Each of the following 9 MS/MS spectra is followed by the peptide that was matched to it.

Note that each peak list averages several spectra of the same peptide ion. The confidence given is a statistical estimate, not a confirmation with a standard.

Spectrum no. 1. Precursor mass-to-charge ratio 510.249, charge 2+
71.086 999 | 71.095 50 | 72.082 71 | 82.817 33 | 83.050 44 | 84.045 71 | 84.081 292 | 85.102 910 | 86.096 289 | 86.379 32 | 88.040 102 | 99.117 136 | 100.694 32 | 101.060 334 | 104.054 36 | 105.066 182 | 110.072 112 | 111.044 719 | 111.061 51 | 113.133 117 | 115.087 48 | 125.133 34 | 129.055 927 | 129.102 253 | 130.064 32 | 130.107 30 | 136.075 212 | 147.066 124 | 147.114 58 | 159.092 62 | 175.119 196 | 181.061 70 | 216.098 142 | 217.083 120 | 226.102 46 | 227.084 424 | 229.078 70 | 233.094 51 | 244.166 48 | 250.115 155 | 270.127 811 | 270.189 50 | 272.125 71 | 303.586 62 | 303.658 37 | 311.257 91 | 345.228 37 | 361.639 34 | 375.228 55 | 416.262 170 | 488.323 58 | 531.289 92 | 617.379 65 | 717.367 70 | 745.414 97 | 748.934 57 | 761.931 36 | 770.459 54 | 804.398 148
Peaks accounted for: 84.045 = imm. Q-NH3 | 86.096 = imm. L/I | 88.040 = imm. D | 159.092 = imm. W | 175.119 = y1 | 216.098 = b2 | 270.189 = y2-H2O | 345.228 = y3 | 416.262 = y4 | 531.289 = y5 | 717.367 = y6 | 804.398 = y7
Match: SQSWDAGLR - fairly confident, 90%
Modifications: none; Monoisotopic mass: 1018.4832 Da; Share of listed intensity explained: 15%; Taxon: Escherichia coli

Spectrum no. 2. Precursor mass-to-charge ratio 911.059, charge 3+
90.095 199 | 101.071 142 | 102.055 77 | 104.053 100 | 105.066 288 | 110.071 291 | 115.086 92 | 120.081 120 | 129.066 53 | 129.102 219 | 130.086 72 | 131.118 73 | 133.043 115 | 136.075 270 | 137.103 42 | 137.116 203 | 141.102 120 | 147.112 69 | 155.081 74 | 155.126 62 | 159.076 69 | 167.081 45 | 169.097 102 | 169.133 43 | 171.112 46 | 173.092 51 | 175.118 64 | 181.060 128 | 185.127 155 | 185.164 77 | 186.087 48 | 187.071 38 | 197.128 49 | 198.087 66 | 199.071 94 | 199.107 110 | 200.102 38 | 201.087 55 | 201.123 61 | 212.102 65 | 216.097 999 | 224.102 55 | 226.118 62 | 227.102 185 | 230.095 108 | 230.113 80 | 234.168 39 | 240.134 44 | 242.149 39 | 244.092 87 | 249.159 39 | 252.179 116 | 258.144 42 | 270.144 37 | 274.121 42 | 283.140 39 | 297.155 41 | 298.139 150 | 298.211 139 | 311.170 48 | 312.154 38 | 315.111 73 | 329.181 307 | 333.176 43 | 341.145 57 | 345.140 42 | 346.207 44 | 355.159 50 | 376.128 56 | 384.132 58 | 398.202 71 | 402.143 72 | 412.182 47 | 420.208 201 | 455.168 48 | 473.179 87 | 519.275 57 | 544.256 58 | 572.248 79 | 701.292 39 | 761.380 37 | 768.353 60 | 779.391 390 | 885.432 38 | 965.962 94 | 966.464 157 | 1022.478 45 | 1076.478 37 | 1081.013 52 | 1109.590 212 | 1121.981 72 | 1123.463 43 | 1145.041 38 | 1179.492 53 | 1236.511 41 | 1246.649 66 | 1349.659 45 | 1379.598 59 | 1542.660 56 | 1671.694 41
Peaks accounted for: 101.071 = imm. Q | 102.055 = imm. E | 110.071 = imm. H | 129.102 = y1-H2O | 130.086 = y1-NH3 | 133.043 = imm. C(cam) | 136.075 = imm. Y | 147.112 = y1 | 198.087 = b2-H2O | 199.071 = b2-NH3 | 216.097 = b2 | 258.144 = y2-H2O | 311.170 = b3-H2O | 312.154 = b3-NH3 | 315.111 = int(PC[Carbamidomethyl]G) | 329.181 = b3 | 333.176 = y3 | 376.128 = int(C[Carbamidomethyl]GSA) | 402.143 = int(PC[Carbamidomethyl]GS) | 420.208 = y4 | 473.179 = int(PC[Carbamidomethyl]GSA) | 519.275 = y5 | 572.248 = int(PC[Carbamidomethyl]GSAV) | 761.380 = y7-H2O | 779.391 = y7 | 1076.478 = y9 | 1121.981 = y20^2 | 1179.492 = y10 | 1379.598 = y12 | 1542.660 = y13 | 1671.694 = y14
Match: SQLC[Carbamidomethyl]PC[Carbamidomethyl]GSAVEYSLCC[Carbamidomethyl]HPYVSGEK - confident, 99%
Modifications: carbamidomethylation on C4, carbamidomethylation on C6 and carbamidomethylation on C16; Monoisotopic mass: 2730.1546 Da; Share of listed intensity explained: 44%; Taxon: Escherichia coli

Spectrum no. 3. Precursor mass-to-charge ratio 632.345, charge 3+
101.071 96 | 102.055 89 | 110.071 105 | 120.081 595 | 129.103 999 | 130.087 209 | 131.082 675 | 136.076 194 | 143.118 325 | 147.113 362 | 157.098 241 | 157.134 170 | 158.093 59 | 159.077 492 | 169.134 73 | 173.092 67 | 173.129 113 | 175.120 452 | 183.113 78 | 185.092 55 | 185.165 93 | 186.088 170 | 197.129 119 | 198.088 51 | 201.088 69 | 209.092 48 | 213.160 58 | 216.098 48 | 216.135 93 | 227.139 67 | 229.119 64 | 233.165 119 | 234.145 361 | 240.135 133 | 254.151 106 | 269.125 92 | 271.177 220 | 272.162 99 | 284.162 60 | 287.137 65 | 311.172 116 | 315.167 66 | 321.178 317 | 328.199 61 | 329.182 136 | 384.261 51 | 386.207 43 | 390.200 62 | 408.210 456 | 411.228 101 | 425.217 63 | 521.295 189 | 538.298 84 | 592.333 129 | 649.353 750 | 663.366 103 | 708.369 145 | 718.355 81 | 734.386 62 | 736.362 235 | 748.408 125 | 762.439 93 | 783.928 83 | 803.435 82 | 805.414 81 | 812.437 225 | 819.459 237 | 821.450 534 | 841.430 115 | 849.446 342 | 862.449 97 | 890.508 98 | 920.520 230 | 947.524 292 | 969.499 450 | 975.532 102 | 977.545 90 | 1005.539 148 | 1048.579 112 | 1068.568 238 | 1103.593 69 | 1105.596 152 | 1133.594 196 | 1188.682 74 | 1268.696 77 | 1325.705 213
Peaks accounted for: 131.082 = a2 | 159.077 = b2 | 186.088 = int(GAG) | 254.151 = b3-H2O | 272.162 = b3 | 311.172 = b4-H2O | 315.167 = int(GLGS) | 329.182 = b4 | 748.408 = y17^2 | 783.928 = y18^2 | 803.435 = y19-H2O^2 | 812.437 = y19^2 | 841.430 = y9 | 969.499 = y11 | 1068.568 = y12 | 1268.696 = y14 | 1325.705 = y15
Match: SAIGAGLGSLVGAGIGALSSSK with a sodium ion in place of a proton (+21.982 Da); the site is not settled - fairly confident, 90%
Taxon: Escherichia coli

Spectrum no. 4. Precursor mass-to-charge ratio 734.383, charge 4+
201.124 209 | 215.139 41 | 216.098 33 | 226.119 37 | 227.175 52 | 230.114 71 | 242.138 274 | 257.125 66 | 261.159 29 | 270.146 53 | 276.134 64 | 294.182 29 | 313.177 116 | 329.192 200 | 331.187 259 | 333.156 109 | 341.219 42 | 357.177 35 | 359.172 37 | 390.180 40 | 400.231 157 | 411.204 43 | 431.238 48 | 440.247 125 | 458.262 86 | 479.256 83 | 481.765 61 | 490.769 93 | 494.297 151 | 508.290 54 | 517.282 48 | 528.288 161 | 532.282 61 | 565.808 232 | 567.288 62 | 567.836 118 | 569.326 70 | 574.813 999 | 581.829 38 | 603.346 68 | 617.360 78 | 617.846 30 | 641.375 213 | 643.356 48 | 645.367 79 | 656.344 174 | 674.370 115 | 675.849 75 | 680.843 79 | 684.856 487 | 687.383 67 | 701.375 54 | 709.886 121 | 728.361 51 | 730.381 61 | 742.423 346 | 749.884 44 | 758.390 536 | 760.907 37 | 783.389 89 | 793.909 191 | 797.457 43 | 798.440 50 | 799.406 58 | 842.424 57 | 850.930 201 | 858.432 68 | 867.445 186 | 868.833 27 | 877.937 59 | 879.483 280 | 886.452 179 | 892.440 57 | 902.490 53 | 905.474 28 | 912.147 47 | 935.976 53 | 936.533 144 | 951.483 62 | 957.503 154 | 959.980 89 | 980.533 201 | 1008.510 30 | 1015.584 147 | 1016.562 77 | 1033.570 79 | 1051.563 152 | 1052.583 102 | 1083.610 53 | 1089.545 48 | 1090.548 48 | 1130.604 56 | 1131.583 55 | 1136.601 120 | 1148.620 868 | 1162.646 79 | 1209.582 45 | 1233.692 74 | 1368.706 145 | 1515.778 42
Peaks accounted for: 201.124 = b2 | 215.139 = int(TI) | 216.098 = int(QS) | 226.119 = int(APG) | 230.114 = int(TQ) | 261.159 = int(LF) | 270.146 = int(PAT) | 276.134 = int(AFG) | 329.192 = y3 | 400.231 = y4 | 411.204 = int(ATHT) | 431.238 = y8-H2O^2 | 440.247 = y8^2 | 458.262 = b4 | 481.765 = y9-H2O^2 | 490.769 = y9^2 | 508.290 = b9^2 | 517.282 = y10-H2O^2 | 528.288 = y5 | 565.808 = y11-H2O^2 | 569.326 = b5-NH3 | 574.813 = y11^2 | 581.829 = b10^2 | 641.375 = y6 | 656.344 = y12^2 | 675.849 = y13-H2O^2 | 684.856 = y13^2 | 701.375 = b13-H2O^2 | 742.423 = y7 | 749.884 = y14-NH3^2 | 758.390 = y14^2 | 793.909 = y15^2 | 797.457 = b7-H2O | 798.440 = b7-NH3 | 842.424 = y16-H2O^2 | 877.937 = y17-H2O^2 | 879.483 = y8 | 902.490 = b8 | 912.147 = y25^3 | 980.533 = y9 | 1008.510 = y19-NH3^2 | 1015.584 = b9 | 1051.563 = y10 | 1052.583 = y10 isotope | 1130.604 = y11-H2O | 1131.583 = y11-NH3 | 1148.620 = y11 | 1162.646 = b10 | 1233.692 = b11 | 1368.706 = y13 | 1515.778 = y14
Match: SLKEKTQSLFAN[Deamidated]AFGYPATHTIQAPGR - confident, 99%
Modifications: deamidation on N12; Monoisotopic mass: 2933.5036 Da; Share of listed intensity explained: 64%; Taxon: Escherichia coli

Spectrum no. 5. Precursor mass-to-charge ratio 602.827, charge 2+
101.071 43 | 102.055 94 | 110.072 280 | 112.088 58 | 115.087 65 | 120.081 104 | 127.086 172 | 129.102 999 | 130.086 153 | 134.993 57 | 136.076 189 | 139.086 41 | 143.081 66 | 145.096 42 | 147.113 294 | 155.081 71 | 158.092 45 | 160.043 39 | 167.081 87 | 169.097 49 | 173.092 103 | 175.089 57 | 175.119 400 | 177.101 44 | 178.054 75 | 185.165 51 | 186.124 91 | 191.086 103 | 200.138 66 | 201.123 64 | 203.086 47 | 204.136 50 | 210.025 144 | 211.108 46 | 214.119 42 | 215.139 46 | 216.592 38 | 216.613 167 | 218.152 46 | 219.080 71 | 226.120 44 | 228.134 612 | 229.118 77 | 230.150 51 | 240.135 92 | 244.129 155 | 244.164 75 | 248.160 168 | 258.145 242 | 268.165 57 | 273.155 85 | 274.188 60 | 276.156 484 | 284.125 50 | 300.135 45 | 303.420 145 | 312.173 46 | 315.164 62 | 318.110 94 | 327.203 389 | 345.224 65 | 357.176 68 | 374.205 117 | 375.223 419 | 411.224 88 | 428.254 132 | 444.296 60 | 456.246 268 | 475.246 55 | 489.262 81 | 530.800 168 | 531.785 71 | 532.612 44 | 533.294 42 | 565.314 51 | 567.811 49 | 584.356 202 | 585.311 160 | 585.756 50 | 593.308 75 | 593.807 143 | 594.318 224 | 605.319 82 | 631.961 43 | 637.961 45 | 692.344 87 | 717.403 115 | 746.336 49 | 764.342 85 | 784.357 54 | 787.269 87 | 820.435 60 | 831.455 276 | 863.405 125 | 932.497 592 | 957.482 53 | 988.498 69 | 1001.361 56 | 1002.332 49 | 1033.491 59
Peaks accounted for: 112.088 = imm. R-NH3 | 158.092 = y1-NH3 | 175.119 = y1 | 273.155 = b3 | 274.188 = y2 | 345.224 = y3 | 357.176 = b4-NH3 | 374.205 = b4 | 444.296 = y4 | 530.800 = y9^2 | 594.318 = precursor-NH3^2 | 717.403 = y6 | 831.455 = y7 | 932.497 = y8
Match: SGKTNLC[Carbamidomethyl]VAVR - confident, 99%
Modifications: carbamidomethylation on C7; Monoisotopic mass: 1203.6394 Da; Share of listed intensity explained: 19%; Taxon: Escherichia coli

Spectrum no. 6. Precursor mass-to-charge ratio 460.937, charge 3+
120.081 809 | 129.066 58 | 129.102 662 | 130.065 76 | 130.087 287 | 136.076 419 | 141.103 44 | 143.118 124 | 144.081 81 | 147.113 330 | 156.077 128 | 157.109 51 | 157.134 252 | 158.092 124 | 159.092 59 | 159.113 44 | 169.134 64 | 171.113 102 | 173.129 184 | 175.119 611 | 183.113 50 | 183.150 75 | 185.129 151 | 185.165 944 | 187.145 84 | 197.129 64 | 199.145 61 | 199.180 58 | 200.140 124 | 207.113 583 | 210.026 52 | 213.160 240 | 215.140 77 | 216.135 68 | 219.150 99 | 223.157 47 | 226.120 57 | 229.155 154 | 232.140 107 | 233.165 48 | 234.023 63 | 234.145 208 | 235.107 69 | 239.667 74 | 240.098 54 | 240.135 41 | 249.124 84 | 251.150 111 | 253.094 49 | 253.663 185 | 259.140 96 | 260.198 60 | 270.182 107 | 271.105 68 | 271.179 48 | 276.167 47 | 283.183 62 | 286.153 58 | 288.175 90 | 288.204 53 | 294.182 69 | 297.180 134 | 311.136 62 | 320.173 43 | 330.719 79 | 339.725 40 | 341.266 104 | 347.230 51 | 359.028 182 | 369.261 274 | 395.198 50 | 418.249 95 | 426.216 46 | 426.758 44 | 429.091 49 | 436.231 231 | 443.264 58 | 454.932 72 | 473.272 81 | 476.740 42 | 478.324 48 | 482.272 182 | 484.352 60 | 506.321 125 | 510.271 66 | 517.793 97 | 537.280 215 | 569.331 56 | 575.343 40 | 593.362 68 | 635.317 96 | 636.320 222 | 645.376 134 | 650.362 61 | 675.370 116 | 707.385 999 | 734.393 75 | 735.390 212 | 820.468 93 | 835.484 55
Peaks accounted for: 120.081 = b2-NH3^2 | 129.102 = y1-H2O | 130.087 = y1-NH3 | 147.113 = y1 | 216.135 = y2-H2O | 234.145 = y2 | 253.663 = b4^2 | 288.175 = b5-H2O^2 | 297.180 = b5^2 | 341.266 = a3 | 347.230 = y3 | 369.261 = b3 | 418.249 = b7^2 | 454.932 = precursor-H2O^3 | 473.272 = b8-H2O^2 | 478.324 = a4 | 482.272 = b8^2 | 506.321 = b4 | 517.793 = b9^2 | 575.343 = b5-H2O | 675.370 = y6 | 835.484 = b7
Match: RVLHSLEQALSK - confident, 99%
Modifications: none; Monoisotopic mass: 1379.7885 Da; Share of listed intensity explained: 29%; Taxon: Escherichia coli

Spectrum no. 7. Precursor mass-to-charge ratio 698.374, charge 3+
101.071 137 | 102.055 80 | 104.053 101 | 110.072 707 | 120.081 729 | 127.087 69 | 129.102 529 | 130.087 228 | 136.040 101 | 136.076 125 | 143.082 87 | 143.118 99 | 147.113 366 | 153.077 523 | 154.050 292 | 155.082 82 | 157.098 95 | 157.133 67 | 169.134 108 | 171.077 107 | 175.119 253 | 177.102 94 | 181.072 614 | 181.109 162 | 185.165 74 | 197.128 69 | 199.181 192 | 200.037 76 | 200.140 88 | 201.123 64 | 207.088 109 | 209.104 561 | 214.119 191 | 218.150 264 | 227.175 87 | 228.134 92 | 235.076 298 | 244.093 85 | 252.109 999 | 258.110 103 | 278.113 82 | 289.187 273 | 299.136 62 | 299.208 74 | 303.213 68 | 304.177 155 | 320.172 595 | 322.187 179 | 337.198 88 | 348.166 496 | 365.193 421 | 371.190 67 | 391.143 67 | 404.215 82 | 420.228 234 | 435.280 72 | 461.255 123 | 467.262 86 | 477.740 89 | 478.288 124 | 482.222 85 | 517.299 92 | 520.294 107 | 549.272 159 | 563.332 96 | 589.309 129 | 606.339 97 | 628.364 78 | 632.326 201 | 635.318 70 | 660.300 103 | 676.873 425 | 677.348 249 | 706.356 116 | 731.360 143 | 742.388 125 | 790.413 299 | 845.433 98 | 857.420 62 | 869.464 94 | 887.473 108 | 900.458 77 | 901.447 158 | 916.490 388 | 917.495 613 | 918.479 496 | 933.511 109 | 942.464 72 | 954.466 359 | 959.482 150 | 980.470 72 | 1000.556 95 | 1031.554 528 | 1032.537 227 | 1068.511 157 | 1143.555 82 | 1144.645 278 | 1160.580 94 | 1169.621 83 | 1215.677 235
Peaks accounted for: 101.071 = imm. Q | 104.053 = imm. M | 120.081 = imm. F | 129.102 = y1-H2O | 130.087 = y1-NH3 | 147.113 = y1 | 365.193 = b3-NH3 | 482.222 = y9-NH3^2 | 628.364 = b5 | 869.464 = b8-H2O | 887.473 = b8 | 980.470 = y9 | 1000.556 = b9
Match: RQPFVASTLLGATTM[Oxidation]DQLK - fairly confident, 90%
Modifications: oxidation on M15; Monoisotopic mass: 2092.0987 Da; Share of listed intensity explained: 15%; Taxon: Escherichia coli

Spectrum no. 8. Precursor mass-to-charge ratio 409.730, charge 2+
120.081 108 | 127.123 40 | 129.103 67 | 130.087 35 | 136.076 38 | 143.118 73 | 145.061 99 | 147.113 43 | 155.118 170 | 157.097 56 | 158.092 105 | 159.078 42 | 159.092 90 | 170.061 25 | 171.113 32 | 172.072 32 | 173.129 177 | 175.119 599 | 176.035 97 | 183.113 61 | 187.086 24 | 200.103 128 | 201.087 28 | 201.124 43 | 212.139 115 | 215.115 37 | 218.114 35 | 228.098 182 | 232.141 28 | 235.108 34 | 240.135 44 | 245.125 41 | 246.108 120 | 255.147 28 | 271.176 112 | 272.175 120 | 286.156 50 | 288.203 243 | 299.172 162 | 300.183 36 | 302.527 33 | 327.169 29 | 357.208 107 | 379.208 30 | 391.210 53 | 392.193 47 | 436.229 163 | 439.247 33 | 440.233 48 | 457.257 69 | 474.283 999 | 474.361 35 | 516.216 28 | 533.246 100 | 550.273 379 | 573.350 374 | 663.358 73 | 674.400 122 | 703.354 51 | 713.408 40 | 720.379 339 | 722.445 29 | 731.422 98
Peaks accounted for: 145.061 = b2 | 158.092 = y1-NH3 | 159.078 = int(GT) | 159.092 = imm. W | 173.129 = int(TV-CO) | 175.119 = y1 | 183.113 = int(TV-H2O) | 201.124 = int(TV) | 218.114 = a3 | 228.098 = b3-H2O | 246.108 = b3 | 271.176 = y2-NH3 | 286.156 = int(VW) | 288.203 = y2 | 327.169 = b4-H2O | 357.208 = y6-H2O^2 | 457.257 = y3-NH3 | 474.283 = y3 | 573.350 = y4 | 674.400 = y5 | 713.408 = y6-H2O | 731.422 = y6
Match: SGTVWIR - confident, 99%
Modifications: none; Monoisotopic mass: 817.4446 Da; Share of listed intensity explained: 55%; Taxon: Escherichia coli

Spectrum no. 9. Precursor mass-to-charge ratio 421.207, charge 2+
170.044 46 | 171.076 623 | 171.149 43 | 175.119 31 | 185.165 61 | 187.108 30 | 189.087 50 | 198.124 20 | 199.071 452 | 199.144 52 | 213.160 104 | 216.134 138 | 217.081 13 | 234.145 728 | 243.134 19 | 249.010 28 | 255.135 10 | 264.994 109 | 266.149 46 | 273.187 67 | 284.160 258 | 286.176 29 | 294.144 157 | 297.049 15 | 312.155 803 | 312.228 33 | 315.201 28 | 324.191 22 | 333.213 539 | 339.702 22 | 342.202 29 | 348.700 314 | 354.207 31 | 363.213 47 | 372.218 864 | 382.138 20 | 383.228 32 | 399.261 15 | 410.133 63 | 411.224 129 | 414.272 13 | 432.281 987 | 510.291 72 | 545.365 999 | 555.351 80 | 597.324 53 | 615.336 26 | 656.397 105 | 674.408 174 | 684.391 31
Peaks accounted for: 171.149 = int(VV-CO) | 185.165 = int(IV-CO) | 187.108 = int(VS) | 199.071 = b2-H3PO4 | 199.144 = int(VV) | 213.160 = int(IV) | 216.134 = y2-H2O | 234.145 = y2 | 243.134 = int(EI) | 273.187 = y5^2 | 286.176 = int(VVS) | 297.049 = b2 | 312.155 = b3-H3PO4 | 312.228 = int(IVV) | 315.201 = y3-H2O | 324.191 = int(EIV-H2O) | 333.213 = y3 | 342.202 = int(EIV) | 372.218 = precursor-H3PO4^2 | 382.138 = a3 | 399.261 = int(IVVS) | 410.133 = b3 | 411.224 = b4-H3PO4 | 414.272 = y4-H2O | 432.281 = y4 | 510.291 = b5-H3PO4 | 545.365 = y5 | 597.324 = b6-H3PO4 | 656.397 = y6-H2O | 674.408 = y6
Match: S[Phospho]EIVVSK - confident, 99%
Modifications: phosphorylation on S1; Monoisotopic mass: 840.3994 Da; Share of listed intensity explained: 77%; Taxon: Escherichia coli

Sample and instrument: Sample source (organism): Escherichia coli. Fragmentation was done with HCD.